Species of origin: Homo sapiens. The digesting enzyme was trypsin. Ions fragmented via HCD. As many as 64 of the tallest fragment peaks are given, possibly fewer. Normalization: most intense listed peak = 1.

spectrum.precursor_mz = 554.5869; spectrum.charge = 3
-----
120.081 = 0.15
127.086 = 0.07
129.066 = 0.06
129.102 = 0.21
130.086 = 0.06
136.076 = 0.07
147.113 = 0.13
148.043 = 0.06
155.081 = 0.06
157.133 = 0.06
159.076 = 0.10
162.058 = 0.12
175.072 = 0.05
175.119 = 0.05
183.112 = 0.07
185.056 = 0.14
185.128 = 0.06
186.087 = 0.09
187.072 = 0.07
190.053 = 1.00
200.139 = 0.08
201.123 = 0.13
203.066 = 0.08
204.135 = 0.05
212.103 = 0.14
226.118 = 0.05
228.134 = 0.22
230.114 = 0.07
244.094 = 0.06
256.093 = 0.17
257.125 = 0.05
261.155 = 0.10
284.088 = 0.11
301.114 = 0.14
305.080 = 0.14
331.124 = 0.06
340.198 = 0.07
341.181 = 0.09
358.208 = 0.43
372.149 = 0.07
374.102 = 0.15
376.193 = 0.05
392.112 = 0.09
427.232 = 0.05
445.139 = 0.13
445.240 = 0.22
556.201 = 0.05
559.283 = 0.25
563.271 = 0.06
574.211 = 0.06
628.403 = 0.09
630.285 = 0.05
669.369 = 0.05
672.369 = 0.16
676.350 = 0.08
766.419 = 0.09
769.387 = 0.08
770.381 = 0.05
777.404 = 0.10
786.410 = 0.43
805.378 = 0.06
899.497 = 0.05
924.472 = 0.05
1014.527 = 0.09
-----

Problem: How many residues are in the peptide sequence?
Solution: 15 amino acid residues.

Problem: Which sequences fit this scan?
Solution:
1) [+42.0106]-M[+15.9949]DSAGQDINLNSPNK [very high, 99%]

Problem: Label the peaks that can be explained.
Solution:
  129.07 internal AG
  129.10 y1-18
  130.09 y1-17
  147.11 y1
  159.08 internal SA
  162.06 a1
  175.07 internal DS-28
  185.06 internal DS-18
  186.09 internal GQ
  190.05 b1
  200.14 internal IN-28
  203.07 internal DS
  212.10 internal PN
  228.13 internal IN
  244.09 internal QD
  257.13 internal AGQ
  261.16 y2
  301.11 internal GQD
  305.08 b2
  331.12 internal DSAG
  340.20 y3-18
  341.18 y3-17
  358.21 y3
  372.15 internal AGQD
  374.10 b3-18
  392.11 b3
  427.23 y4-18
  445.14 b4-18
  445.24 y4
  559.28 y5
  672.37 y6
  769.39 y7-17
  786.41 y7
  899.50 y8
  1014.53 y9

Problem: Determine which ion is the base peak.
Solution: The ion b1 accounts for m/z 190.053: the first residue (M), charge 1+.

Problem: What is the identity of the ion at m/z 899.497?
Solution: The ion y8 accounts for m/z 899.497: the last 8 residues (INLNSPNK), charge 1+.